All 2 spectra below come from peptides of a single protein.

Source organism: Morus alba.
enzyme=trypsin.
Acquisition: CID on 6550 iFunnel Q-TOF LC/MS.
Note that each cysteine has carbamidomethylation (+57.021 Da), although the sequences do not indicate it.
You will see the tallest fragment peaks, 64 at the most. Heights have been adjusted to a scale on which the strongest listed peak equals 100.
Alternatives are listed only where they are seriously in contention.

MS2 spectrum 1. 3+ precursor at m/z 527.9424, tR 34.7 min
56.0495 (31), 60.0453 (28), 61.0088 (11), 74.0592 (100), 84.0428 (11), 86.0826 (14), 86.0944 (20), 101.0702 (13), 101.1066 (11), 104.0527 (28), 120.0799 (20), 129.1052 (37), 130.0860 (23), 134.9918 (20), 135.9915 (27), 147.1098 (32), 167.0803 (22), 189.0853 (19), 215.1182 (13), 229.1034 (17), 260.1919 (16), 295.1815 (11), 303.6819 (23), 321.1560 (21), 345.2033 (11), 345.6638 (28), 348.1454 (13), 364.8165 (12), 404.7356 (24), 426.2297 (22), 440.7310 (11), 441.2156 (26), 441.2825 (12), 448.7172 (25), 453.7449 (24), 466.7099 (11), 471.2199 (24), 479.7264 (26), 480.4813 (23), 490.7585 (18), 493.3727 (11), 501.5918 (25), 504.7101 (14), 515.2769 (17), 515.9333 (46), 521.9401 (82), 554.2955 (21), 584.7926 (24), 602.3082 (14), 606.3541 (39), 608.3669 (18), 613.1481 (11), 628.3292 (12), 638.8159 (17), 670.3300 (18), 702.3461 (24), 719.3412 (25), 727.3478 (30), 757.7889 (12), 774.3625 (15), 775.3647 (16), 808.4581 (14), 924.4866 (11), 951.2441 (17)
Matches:
1. KVESASGDTTFQALK, 99%
Assigned peaks: 74.0592: y1(2+); 84.0428: E-H2O immonium; 86.0944: L/I immonium; 101.0702: Q immonium; 101.1066: a1; 120.0799: F immonium; 130.0860: y1-NH3; 147.1098: y1; 260.1919: y2; 303.6819: y5(2+); 345.2033: y6-H2O(2+); 404.7356: y7(2+); 426.2297: b4-H2O; 479.7264: b10-H2O(2+); 490.7585: y9(2+); 515.2769: b5; 521.9401: prec-H2O(3+); 602.3082: b6; 606.3541: y5; 727.3478: y14(2+); 774.3625: b8; 808.4581: y7

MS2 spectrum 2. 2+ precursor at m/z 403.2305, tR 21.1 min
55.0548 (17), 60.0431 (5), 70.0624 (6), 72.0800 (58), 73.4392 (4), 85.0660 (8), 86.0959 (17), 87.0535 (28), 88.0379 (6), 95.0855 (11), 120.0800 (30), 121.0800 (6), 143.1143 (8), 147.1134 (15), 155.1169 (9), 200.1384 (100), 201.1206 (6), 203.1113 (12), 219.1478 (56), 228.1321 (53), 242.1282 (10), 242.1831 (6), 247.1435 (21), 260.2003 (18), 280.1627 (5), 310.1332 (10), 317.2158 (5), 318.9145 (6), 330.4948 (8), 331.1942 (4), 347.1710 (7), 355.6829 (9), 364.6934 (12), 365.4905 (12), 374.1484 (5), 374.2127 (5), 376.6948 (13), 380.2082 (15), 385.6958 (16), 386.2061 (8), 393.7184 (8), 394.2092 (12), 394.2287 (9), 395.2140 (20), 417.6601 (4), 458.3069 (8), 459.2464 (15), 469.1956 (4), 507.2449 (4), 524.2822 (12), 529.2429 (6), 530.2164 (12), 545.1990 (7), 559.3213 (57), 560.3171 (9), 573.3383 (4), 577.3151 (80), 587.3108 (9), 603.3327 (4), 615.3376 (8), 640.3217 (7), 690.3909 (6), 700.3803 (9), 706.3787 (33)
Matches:
1. VFNQGLK, 95%
Assigned peaks: 72.0800: V immonium; 86.0959: L/I immonium; 120.0800: F immonium; 147.1134: y1; 219.1478: a2; 247.1435: b2; 260.2003: y2; 280.1627: y5(2+); 317.2158: y3; 394.2287: prec-H2O(2+); 529.2429: b5-NH3; 559.3213: y5; 706.3787: y6

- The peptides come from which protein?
  Chaperone protein (L484_004713, W9RSC3, Morus notabilis).

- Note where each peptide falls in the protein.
  VFNQGLK (66-72), KVESASGDTTFQALK (152-166).

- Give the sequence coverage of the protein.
  The protein has 911 residues and they cover 22 of them (2%).